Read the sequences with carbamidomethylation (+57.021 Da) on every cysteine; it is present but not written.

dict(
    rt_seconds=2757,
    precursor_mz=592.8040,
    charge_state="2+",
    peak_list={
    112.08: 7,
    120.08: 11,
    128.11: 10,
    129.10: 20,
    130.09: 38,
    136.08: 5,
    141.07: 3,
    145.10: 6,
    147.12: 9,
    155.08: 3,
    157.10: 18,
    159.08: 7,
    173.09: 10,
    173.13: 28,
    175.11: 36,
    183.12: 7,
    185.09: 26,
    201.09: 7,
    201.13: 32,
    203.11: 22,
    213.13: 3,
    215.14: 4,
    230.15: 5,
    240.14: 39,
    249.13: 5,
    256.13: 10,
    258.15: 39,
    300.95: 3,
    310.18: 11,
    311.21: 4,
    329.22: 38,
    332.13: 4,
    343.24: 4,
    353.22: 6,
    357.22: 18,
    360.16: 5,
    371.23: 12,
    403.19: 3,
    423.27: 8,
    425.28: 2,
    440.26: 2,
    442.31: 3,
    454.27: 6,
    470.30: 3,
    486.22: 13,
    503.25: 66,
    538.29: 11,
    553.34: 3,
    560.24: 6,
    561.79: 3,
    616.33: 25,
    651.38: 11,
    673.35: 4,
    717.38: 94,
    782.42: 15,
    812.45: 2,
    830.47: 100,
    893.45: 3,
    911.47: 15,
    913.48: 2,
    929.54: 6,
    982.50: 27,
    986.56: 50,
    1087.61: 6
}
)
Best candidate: TTAEMIDLYK
Probability: 99%
PTMs: none
Calculated monoisotopic mass: 1183.5795 Da
Error: +11.8 ppm
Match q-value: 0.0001
Protein's organism: Brochothrix thermosphacta
Fragment annotation: y1-H2O 129.10 | y1-NH3 130.09 | immonium Y 136.08 | y1 147.12 | a2 175.11 | b2-H2O 185.09 | b2 203.11 | b3-H2O 256.13 | y2 310.18 | int AEM 332.13 | int MID 360.16 | b4 403.19 | y3 423.27 | y4 538.29 | y5 651.38 | y6 782.42 | y7-H2O 893.45 | y7 911.47 | y8 982.50

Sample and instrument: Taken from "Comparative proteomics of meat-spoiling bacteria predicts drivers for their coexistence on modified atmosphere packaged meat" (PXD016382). Conditions of this sample: material: bacterial cells; medium: meat simulation medium; time: exponential growth phase. Digestion was done with trypsin. Acquisition: HCD on Q Exactive HF-X.